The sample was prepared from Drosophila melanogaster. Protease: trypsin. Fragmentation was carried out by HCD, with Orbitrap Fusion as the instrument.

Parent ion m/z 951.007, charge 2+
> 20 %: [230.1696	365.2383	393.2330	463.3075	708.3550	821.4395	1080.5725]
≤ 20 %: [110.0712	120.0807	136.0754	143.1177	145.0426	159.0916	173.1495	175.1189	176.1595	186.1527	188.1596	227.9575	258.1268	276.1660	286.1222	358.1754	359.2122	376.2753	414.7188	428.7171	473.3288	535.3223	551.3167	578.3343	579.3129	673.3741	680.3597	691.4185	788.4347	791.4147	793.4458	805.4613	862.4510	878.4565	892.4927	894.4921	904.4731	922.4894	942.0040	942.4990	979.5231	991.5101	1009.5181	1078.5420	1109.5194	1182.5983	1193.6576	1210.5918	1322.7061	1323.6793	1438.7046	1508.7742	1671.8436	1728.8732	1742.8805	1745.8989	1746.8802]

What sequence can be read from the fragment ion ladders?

Neutral precursor mass: 1899.999 Da, from m/z 951.007 at charge 2+.

y series, read from the C-terminus, beginning at water plus a proton (19.018):
y1 376.2753: +357.2575 = K(+229.16)
y2 463.3075: +87.0322 = S
y3 578.3343: +115.0268 = D
y4 691.4185: +113.0842 = L/I
y5 805.4613: +114.0428 = N
y6 892.4927: +87.0314 = S
y7 979.5231: +87.0304 = S
y8 1080.5725: +101.0494 = T
y9 1193.6576: +113.0851 = L/I
y10 1322.7061: +129.0485 = perhaps E
y11 1508.7742: +186.0681 = W
Step from the final y ion to the whole peptide (MH+): 392.23 = Y with the terminal +229.16

b-ion ladder, read starting at the N-terminus, from a single proton (1.007):
b1 393.2330: +392.2257 = Y with the terminal +229.16
b2 579.3129: +186.0799 = W
b3 708.3550: +129.0421 = perhaps E
b4 821.4395: +113.0845 = L/I
b5 922.4894: +101.0499 = T
b6 1009.5181: +87.0287 = S
b8 1210.5918: +201.0737 = maybe N + S; order not shown
b9 1323.6793: +113.0875 = L/I
b10 1438.7046: +115.0253 = D
Delta (MH+ - H2O - last b): 444.29 = maybe K(+229.16) + S; order not shown

From these steps alone: (tmt)-YW<129.0421>LTSSNLDSK(tmt). I and L are not distinguished.

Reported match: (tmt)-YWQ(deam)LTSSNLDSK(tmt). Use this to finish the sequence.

Q(deam) weighs 129.043, for the gap of 129.0421.
Calculated mass 1899.998 Da; observed 1899.999 Da.

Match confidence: confident
Fragment matches:
376.28 → y1
463.31 → y2
578.33 → y3
691.42 → y4
805.46 → y5
892.49 → y6
979.52 → y7
1080.57 → y8
1193.66 → y9
1322.71 → y10
1508.77 → y11
393.23 → b1
579.31 → b2
708.36 → b3
821.44 → b4
922.49 → b5
1009.52 → b6
1210.59 → b8
1323.68 → b9
1438.70 → b10
788.43 → y5-NH3
904.47 → b5-H2O
991.51 → b6-H2O
1078.54 → b7-H2O
365.24 → a1
551.32 → a2
680.36 → a3
793.45 → a4
894.49 → a5
1182.60 → a8
942.00 → prec-H2O++
942.50 → prec-NH3++
136.08 → immonium Y
159.09 → immonium W
230.17 → intact tag